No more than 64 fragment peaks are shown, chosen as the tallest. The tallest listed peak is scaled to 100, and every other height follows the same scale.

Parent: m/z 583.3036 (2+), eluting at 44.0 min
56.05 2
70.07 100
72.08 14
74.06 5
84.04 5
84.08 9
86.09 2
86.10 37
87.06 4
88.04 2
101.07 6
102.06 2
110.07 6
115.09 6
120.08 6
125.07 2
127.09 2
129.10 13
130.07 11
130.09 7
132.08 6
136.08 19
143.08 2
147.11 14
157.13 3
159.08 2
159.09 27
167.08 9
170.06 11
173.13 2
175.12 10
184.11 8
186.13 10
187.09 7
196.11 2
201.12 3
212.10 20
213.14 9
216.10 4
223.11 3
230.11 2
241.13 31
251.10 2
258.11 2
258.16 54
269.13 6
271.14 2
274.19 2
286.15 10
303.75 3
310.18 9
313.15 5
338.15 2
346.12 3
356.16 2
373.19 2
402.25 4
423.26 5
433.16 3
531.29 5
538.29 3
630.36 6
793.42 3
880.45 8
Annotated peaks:
- y1, 175.12
- y2, 274.19
- y3, 402.25
- y4, 531.29
- y5, 630.36
- y6, 793.42
- y7, 880.45
- b2, 286.15
- b3, 373.19
- a2, 258.16
- V immonium, 72.08
- E-H2O immonium, 84.04
- Q immonium, 101.07
- E immonium, 102.06
- Y immonium, 136.08
- W immonium, 159.09
Peptide call: WVSYVEQVR
ID confidence: fairly high
Close rivals: none close
Modified residues: none; Elemental formula: C54H80N14O15; Mass error: -0.1 ppm; Cleavages seen: 7 of 8; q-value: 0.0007; Residues whose order the peaks leave open: W1-V2

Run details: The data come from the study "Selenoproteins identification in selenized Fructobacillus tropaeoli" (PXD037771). Taxon: Fructobacillus tropaeoli. Sample conditions: strain: CRL 2034; material: cell-free extract; medium: MRSf; time: 24 h growth; extract: size-exclusion chromatography selenium peak fraction, trypsin digest. The protease used was trypsin. Precursors were fragmented using HCD; instrument: Q Exactive HF.